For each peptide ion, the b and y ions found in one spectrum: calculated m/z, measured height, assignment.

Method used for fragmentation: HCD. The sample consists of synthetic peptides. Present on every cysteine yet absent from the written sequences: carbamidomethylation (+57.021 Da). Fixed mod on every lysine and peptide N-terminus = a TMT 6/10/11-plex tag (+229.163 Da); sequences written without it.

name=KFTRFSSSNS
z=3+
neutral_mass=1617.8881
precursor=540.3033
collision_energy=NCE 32
Mass;I(rel);Ion
106.050;67;y1
220.093;42;y2
294.218;46;b1 2+
307.125;4;y3
367.752;8;b2 2+
418.276;8;b3 2+
613.377;8;b6 2+
656.893;29;b7 2+
700.409;87;b8 2+
757.430;100;b9 2+
1032.474;17;y9

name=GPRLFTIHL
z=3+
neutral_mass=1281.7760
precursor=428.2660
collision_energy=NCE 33
Mass;I(rel);Ion
132.102;8;y1
269.161;26;y2
270.676;7;b3 2+
287.192;4;b1
327.218;2;b4 2+
382.245;1;y3
400.753;8;b5 2+
451.276;92;b6 2+
483.293;2;y4
507.819;100;b7 2+
576.348;13;b8 2+
630.361;1;y5
901.546;13;b6
1014.630;5;b7

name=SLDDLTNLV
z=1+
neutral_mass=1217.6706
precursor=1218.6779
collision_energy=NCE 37
Mass;I(rel);Ion
231.170;1;y2
317.202;22;b1
430.286;10;b2
545.313;37;b3
660.340;100;b4
773.424;18;b5
874.472;8;b6
988.515;13;b7
1101.599;3;b8

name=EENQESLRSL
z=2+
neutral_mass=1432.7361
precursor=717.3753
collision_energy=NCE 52
Mass;I(rel);Ion
132.102;16;y1
219.134;17;y2
359.213;100;b1
375.235;27;y3
488.255;87;b2
488.319;6;y4
575.351;15;y5
602.298;76;b3
704.394;4;y6
730.357;42;b4
859.399;22;b5
946.432;8;b6
1059.516;3;b7
1075.538;4;y9

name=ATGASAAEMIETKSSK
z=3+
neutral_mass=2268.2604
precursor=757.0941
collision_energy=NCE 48
Mass;I(rel);Ion
301.207;91;b1
376.276;38;y1
402.255;48;b2
459.276;65;b3
463.308;22;y2
530.314;66;b4
550.340;28;y3
617.346;100;b5
688.383;65;b6
759.420;37;b7
860.471;12;b13 2+
888.462;36;b8
1019.503;5;b9